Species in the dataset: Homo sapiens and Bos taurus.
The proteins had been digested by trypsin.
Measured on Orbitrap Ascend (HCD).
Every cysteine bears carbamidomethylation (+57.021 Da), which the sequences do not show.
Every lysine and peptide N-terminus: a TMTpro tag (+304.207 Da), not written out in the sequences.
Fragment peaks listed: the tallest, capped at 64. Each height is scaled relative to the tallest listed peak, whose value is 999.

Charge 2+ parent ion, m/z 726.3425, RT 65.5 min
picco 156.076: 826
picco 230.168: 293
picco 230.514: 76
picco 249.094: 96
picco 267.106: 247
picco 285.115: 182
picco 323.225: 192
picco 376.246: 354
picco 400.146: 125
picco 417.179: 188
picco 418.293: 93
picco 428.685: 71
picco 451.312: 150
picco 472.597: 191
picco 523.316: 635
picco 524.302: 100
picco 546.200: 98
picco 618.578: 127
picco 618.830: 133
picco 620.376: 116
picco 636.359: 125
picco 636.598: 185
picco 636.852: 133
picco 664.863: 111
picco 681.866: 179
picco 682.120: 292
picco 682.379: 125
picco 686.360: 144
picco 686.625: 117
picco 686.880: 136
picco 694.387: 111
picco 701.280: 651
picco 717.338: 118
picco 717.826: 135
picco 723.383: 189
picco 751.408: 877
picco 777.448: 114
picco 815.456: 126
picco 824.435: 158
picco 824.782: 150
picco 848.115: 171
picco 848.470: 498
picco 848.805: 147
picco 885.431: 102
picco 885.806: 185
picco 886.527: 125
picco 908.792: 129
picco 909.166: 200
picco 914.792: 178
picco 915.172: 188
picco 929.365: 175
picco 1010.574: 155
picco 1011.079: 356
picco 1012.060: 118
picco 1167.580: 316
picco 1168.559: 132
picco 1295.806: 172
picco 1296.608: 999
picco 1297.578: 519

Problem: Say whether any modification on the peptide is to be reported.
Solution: None to report.

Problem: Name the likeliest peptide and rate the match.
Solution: AFPMPGFDEH
ID confidence: almost certain, 99%
Other possibilities: none found

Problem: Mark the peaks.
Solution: {"y1": 156.076, "y2-H2O": 267.106, "y2": 285.115, "b1": 376.246, "y3": 400.146, "b2": 523.316, "b3": 620.376, "y6": 701.280, "parent-H2O++": 717.338, "parent-NH3++": 717.826, "b4": 751.408, "b5": 848.470, "y8": 929.365, "b8": 1167.580, "b9": 1296.608}